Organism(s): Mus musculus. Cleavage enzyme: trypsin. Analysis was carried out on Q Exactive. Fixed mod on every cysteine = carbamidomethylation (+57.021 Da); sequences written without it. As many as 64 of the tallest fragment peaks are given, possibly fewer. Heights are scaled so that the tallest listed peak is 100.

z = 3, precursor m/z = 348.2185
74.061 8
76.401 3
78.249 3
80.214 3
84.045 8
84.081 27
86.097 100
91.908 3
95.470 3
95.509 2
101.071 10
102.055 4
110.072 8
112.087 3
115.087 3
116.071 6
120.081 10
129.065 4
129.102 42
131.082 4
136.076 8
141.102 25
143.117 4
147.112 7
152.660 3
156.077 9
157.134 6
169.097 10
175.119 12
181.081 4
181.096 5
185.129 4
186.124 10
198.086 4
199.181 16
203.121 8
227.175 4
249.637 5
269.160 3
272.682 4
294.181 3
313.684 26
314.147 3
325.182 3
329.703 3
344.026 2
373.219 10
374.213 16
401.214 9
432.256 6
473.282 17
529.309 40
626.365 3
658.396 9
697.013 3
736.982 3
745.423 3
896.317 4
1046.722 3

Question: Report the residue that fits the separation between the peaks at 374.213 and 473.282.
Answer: Gap 99.069: valine (V), residue mass 99.068.

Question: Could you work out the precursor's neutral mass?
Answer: Evaluating 3 × (m/z − 1.00728) gives 1041.634 Da.

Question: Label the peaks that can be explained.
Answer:
175.12 → y1+ +R
374.21 → y3+ +AQ
473.28 → y4+ +V
658.40 → y6+ +GK
329.70 → y6++
745.42 → y7+ +S
373.22 → y7++
227.18 → b2+ +LL
199.18 → a2+
84.05 → immonium Q-NH3
84.08 → immonium K-NH3
86.10 → immonium L/I
101.07 → immonium Q
112.09 → immonium R-NH3

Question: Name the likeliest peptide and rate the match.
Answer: {"LLASGKVAQR": 0.98}

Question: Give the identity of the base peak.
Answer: It is immonium L/I at m/z 86.097: the immonium ion of leucine or isoleucine.

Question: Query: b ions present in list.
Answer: b2.

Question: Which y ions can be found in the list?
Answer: y1, y3, y4, y6 and y7.